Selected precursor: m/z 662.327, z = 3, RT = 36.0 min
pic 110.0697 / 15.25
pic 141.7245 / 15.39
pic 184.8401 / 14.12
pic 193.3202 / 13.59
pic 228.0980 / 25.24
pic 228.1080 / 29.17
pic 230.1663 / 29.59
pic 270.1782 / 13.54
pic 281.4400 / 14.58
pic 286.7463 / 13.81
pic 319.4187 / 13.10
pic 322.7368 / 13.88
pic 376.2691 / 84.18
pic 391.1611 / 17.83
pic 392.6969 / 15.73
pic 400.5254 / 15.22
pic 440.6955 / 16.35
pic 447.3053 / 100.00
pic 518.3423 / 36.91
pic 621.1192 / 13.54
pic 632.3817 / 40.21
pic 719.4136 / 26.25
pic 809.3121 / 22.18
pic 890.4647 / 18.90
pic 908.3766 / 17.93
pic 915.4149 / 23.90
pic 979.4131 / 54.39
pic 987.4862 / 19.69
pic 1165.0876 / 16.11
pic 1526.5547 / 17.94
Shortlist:
1. M[Oxidation]DENRFVAVTSSNAAK[TMT6plex] (confidence 0.99)
Modified residues: oxidation on M1 and a TMT 6/10/11-plex tag on K16
Elemental formula: C80[13C]4H138N23[15N]O29S
Share of listed intensity explained: 61%
Bonds covered: 8 of 15
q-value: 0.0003
Measured neutral mass: 1983.959 Da
Order taken from the database: M1-F6, V9-S11
Ion assignments: whole tag at 230.1663; internal VAV at 270.1782; y(1)+ at 376.2691; y(2)+ at 447.3053; y(3)+ at 518.3423; y(4)+ at 632.3817; y(5)+ at 719.4136; b(6)+ at 809.3121; y(7)-NH3+ at 890.4647; b(7)+ at 908.3766; b(8)-CH4SO+ at 915.4149; b(8)+ at 979.4131

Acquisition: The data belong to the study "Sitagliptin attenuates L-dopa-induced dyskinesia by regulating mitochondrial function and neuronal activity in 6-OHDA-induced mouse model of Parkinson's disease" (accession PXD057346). The sample is from Mus musculus. Conditions of this sample: run type: fraction series; material: striatum; mixed conditions: vehicle + L-dopa and sitagliptin + L-dopa; fraction: fraction 09. Proteins were digested with trypsin. The fragmentation method was HCD, and the measurements were made on Orbitrap Exploris 240.